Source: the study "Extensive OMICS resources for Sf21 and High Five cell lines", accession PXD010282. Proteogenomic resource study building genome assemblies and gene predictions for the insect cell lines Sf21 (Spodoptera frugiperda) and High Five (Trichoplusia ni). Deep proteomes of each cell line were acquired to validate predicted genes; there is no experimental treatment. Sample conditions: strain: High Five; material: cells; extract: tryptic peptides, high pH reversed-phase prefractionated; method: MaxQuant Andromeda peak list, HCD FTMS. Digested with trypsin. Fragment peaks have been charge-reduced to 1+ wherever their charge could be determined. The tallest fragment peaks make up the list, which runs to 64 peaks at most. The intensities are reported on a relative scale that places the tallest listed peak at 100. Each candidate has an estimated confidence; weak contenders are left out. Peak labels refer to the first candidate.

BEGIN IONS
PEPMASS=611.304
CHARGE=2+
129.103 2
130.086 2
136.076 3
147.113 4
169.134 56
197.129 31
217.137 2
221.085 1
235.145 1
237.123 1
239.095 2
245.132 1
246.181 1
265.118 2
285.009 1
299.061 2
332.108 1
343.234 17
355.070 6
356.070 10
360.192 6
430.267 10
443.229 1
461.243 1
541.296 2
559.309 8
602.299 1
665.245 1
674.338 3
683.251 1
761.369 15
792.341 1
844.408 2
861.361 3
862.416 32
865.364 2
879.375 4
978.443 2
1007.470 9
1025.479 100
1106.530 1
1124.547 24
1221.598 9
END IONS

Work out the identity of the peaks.
147.113,y1
246.181,y2
343.234,y3
430.267,y4
559.309,y5
674.338,y6
761.369,y7
862.416,y8
1025.479,y9
1124.547,y10
197.129,b2
360.192,b3
461.243,b4
792.341,b7
879.375,b8
129.103,y1-H2O
130.086,y1-NH3
541.296,y5-H2O
844.408,y8-H2O
1007.470,y9-H2O
1106.530,y10-H2O
443.229,b4-H2O
861.361,b8-H2O
169.134,a2
602.299,precursor-H2O(2+)
1221.598,precursor
237.123,int. YT-CO
265.118,int. YT
332.108,int. SDE
136.076,Imm-Y

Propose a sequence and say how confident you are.
PVYTSDESPVK
ID confidence: 99%

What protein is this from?
Histone H2A (LOC113495349, A0A7E5VNH9, Trichoplusia ni), residues 2 to 12.

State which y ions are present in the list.
y1, y2, y3, y4, y5, y6, y7, y8, y9 and y10.